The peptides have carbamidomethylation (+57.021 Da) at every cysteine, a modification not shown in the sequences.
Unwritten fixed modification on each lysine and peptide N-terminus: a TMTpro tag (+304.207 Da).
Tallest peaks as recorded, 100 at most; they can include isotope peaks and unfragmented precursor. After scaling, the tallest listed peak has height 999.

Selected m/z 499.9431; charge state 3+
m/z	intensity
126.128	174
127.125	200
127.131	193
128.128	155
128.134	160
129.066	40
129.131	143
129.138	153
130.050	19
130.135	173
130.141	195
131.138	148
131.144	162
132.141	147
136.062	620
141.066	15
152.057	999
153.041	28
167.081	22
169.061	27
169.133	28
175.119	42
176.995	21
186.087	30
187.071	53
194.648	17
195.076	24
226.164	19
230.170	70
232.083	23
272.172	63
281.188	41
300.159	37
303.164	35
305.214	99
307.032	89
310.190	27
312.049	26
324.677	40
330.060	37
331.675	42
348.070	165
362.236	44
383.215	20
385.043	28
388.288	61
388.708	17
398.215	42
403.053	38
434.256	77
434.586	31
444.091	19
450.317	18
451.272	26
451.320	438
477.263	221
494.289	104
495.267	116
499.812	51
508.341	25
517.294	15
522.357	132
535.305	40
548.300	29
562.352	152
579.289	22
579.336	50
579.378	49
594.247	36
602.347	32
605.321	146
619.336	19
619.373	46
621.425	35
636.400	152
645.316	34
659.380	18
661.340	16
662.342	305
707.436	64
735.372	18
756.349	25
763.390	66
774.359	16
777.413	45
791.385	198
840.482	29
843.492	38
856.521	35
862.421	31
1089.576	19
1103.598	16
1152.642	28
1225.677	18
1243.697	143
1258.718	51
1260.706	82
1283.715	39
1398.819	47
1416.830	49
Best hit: GDQGEAGQK - secure, 99%
PTMs: only the fixed ones | Calculated monoisotopic mass: 1496.8080 Da | Precursor error: -0.4 ppm | Share of listed intensity explained: 48% | Cleavages seen: 8 of 8 | From protein: Collagen alpha-1(II) chain (Col2a1, P28481) | Neutral mass: 1496.807 Da | Order taken from the database: none
Annotation: reporter ion (126.13), reporter ion (127.13), reporter ion (127.13), reporter ion (128.13), reporter ion (128.13), reporter ion (129.13), reporter ion (129.14), reporter ion (130.14), reporter ion (130.14), reporter ion (131.14), reporter ion (131.14), reporter ion (132.14), y1++ (226.16), cleaved tag (305.21), y3-NH3++ (310.19), b1 (362.24), y1 (451.32), b2 (477.26), y2-NH3 (562.35), y2 (579.38), b3 (605.32), y3-NH3 (619.37), y3 (636.40), b4-NH3 (645.32), b4 (662.34), y4 (707.44), a5 (763.39), b5-NH3 (774.36), b5 (791.39), b6 (862.42)

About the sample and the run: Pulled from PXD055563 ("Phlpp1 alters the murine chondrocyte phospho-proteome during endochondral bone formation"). Derived from Mus musculus. Recorded for this sample: material: chondrocytes; extract: phosphopeptide enriched (Fe-NTA); fraction: 06. Protease used: trypsin. These spectra were measured on Orbitrap Fusion Lumos.